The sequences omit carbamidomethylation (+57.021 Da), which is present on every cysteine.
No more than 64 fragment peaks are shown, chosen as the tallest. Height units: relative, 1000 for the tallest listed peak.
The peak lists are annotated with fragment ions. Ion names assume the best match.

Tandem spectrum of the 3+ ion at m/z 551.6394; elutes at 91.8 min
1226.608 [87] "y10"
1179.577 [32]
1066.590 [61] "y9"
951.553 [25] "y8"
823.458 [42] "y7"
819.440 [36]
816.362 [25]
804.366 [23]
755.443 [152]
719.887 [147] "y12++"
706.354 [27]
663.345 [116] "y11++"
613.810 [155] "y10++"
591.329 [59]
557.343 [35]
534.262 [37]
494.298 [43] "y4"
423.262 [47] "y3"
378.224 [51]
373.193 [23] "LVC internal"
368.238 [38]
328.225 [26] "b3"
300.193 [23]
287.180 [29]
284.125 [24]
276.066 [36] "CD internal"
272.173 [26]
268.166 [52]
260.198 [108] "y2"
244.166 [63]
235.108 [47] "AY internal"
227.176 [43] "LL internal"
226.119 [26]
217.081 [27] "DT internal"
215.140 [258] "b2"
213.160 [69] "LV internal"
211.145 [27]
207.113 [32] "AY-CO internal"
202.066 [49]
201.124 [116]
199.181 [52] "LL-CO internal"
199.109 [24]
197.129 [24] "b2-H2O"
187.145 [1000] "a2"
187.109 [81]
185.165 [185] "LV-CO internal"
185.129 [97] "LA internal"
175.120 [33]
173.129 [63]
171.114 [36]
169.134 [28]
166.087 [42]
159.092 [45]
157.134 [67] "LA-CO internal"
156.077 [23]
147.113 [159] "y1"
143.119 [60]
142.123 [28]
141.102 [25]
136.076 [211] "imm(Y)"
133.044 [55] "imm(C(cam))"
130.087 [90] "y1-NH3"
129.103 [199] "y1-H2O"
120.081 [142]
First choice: TLLVCDKDTLAYLK (very strong, 99%)
Modifications: only the fixed ones
Molecular formula: C74H125N17O23S
Theoretical neutral mass: 1651.8855 Da
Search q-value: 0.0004
Protein: PDZ domain-containing protein (NEMVEDRAFT_v1g29735, A7S1S4)
Species: Nematostella vectensis
Neutral mass: 1651.896 Da
Stretches of unproven order: T1-L2, D8-L10

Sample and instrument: The sample was sourced from Nematostella vectensis. Sample details: material: whole polyps (3 females pooled); strain: North Carolina population; treatment: control (20 °C, normal conditions). Protein cleavage by trypsin. Measured on Q Exactive (HCD).